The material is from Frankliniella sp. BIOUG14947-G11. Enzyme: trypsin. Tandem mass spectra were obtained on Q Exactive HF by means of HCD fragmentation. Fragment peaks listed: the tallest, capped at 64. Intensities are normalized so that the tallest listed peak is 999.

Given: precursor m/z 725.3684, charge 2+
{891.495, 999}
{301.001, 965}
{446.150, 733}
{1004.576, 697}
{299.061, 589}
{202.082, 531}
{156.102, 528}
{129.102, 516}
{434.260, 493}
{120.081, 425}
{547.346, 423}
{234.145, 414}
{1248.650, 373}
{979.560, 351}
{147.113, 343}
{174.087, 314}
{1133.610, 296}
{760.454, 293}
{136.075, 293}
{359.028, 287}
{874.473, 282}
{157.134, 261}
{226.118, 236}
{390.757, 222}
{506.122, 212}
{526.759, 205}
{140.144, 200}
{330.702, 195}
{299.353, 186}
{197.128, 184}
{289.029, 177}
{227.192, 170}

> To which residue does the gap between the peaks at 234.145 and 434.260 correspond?
The match is lysine (K) with lactylation: gap 200.115, residue mass 200.116.

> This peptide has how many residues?
12 residues long.

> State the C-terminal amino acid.
K, lysine.

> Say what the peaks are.
147.113 -> y1 +K; 234.145 -> y2 +S; 434.260 -> y3 +K[Lactyl]; 547.346 -> y4 +I; 760.454 -> y6 +NV; 891.495 -> y7 +M; 1004.576 -> y8 +I; 1133.610 -> y9 +E; 1248.650 -> y10 +D; 202.082 -> b2 +NS; 446.150 -> b4 +DE; 129.102 -> y1-H2O; 874.473 -> y7-NH3; 174.087 -> a2

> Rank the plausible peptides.
1. NSDEIMNVIK[Lactyl]SK [high, 90%]

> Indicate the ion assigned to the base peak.
m/z: 891.495 | Ion: y7 | Description: the last 7 residues (MNVIKSK), charge 1+

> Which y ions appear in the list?
y1, y2, y3, y4, y6, y7, y8, y9 and y10.

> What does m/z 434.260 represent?
m/z 434.260 = y3; the last 3 residues (KSK), charge 1+.

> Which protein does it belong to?
NADH dehydrogenase [ubiquinone] flavoprotein 2, mitochondrial (LOC113215390, A0A6J1TDG2, Frankliniella occidentalis), residues 136 to 147.